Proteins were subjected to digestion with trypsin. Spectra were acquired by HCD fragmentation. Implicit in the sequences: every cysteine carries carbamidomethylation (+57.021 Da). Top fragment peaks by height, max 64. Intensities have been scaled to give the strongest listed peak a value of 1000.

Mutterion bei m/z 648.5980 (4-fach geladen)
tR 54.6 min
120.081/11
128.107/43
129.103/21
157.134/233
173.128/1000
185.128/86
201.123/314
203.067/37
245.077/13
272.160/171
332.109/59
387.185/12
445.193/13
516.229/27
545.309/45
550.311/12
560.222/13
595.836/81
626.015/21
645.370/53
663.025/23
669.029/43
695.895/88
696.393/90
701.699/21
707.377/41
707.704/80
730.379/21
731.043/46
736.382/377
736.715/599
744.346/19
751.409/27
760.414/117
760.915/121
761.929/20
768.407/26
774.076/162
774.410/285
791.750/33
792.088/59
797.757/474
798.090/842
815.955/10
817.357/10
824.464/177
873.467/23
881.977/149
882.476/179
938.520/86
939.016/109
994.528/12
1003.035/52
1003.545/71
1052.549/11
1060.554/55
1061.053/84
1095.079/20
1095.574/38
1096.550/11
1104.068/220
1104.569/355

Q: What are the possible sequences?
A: SIAISDELDKETVTFNSSLLRPR
Certainty: very high, 99%

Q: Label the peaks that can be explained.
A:
120.081 immonium F
157.134 int. IA-CO
173.128 a(2)
185.128 int. IA
201.123 b(2)
203.067 int. SD
245.077 int. DE
272.160 b(3)
332.109 int. SDE
387.185 int. AISD
445.193 int. ISDE
545.309 y(9)++
595.836 y(10)++
626.015 y(16)+++
645.370 y(11)++
669.029 y(17)+++
695.895 y(12)++
696.393 y(12)++ 13C
707.377 y(18)+++
736.382 y(19)+++
736.715 y(19)+++ 13C
751.409 y(13)-H2O++
760.414 y(13)++
760.915 y(13)++ 13C
774.076 b(21)+++
774.410 b(21)+++ 13C
797.757 y(21)+++
798.090 y(21)+++ 13C
815.955 y(14)-NH3++
824.464 y(14)++
873.467 y(15)-NH3++
881.977 y(15)++
882.476 y(15)++ 13C
938.520 y(16)++
939.016 y(16)++ 13C
994.528 y(17)-NH3++
1003.035 y(17)++
1003.545 y(17)++ 13C
1060.554 y(18)++
1061.053 y(18)++ 13C
1104.068 y(19)++
1104.569 y(19)++ 13C

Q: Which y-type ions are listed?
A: y9, y10, y11, y12, y13, y14, y15, y16, y17, y18, y19 and y21.

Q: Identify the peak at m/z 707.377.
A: For m/z 707.377, the assignment is y(18)+++: the last 18 residues (DELDKETVTFNSSLLRPR), charge 3+.

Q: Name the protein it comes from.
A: Uncharacterized protein C8orf34 (C8orf34, Q49A92), residues 246 to 268.

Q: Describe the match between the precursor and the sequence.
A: The deviation from the calculated m/z of 648.5973 is +1.0 ppm.